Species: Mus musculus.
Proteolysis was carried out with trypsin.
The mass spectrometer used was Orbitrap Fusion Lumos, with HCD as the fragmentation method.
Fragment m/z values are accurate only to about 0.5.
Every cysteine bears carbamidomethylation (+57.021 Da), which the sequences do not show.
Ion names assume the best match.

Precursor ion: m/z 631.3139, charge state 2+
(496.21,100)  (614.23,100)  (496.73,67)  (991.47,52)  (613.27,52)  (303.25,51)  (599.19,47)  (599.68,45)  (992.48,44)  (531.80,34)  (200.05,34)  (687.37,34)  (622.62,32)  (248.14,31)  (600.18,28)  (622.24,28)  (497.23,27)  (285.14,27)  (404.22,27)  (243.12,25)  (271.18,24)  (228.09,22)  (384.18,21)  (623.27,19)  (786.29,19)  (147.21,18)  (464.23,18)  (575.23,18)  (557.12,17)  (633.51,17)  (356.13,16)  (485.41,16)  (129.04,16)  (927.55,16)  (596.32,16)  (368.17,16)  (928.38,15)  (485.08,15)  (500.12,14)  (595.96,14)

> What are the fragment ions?
303.25 y2; 991.47 y8; 496.21 y8++; 531.80 y9++; 595.96 y11++; 129.04 b2; 200.05 b3; 271.18 b4; 368.17 b5; 285.14 y2-H2O; 243.12 a4; 622.62 parent-H2O++

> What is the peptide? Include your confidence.
1. AGAAPM[Oxidation]ETVDKR, 99%

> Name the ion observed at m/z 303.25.
The peak at m/z 303.25 is assigned to y2, which represents the last 2 residues (KR), charge 1+.

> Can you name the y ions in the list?
y2, y8, y9 and y11.

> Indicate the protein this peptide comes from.
Selenoprotein H (Selenoh, Q3UQA7), residues 10 to 21.